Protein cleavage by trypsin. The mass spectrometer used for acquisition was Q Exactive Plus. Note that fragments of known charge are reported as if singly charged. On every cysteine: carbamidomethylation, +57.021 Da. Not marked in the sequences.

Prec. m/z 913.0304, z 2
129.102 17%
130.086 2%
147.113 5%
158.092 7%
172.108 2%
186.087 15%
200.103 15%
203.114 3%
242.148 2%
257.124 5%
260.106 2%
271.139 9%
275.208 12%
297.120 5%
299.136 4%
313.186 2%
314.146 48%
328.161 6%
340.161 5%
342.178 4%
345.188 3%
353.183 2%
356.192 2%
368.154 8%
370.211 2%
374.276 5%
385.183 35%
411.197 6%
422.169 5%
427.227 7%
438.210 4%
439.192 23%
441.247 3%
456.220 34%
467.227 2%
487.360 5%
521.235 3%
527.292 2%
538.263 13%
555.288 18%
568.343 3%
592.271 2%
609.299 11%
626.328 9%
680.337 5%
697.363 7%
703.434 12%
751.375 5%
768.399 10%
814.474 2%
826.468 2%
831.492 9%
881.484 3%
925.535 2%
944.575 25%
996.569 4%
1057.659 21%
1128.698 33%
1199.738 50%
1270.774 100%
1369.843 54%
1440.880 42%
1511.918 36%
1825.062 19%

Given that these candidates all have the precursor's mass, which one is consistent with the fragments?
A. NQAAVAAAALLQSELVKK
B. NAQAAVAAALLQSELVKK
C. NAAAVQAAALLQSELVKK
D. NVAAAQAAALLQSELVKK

Candidate B: NAQAAVAAALLQSELVKK. In terms of matched b and y ions, the counts are 20 for A, 23 for B, 20 for C and 18 for D.

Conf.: confident, 99%
Peak annotations: y1-H2O at 129.102; y1-NH3 at 130.086; y1 at 147.113; a2 at 158.092; int(AQ-CO) at 172.108; b2 at 186.087; int(AQ) at 200.103; int(LQ) at 242.148; int(AQA) at 271.139; y2 at 275.208; b3-NH3 at 297.120; int(AAVA) at 313.186; b3 at 314.146; int(AQAA) at 342.178; b4-NH3 at 368.154; int(QAAV) at 370.211; y3 at 374.276; b4 at 385.183; b5-H2O at 438.210; b5-NH3 at 439.192; b5 at 456.220; y4 at 487.360; a6 at 527.292; b6-NH3 at 538.263; b6 at 555.288; b7-NH3 at 609.299; b7 at 626.328; b8-NH3 at 680.337; b8 at 697.363; y6 at 703.434; b9-NH3 at 751.375; b9 at 768.399; y7-NH3 at 814.474; y7 at 831.492; b10 at 881.484; y8 at 944.575; y9 at 1057.659; y10 at 1128.698; y11 at 1199.738; y12 at 1270.774; y13 at 1369.843; y14 at 1440.880; y15 at 1511.918; precursor at 1825.062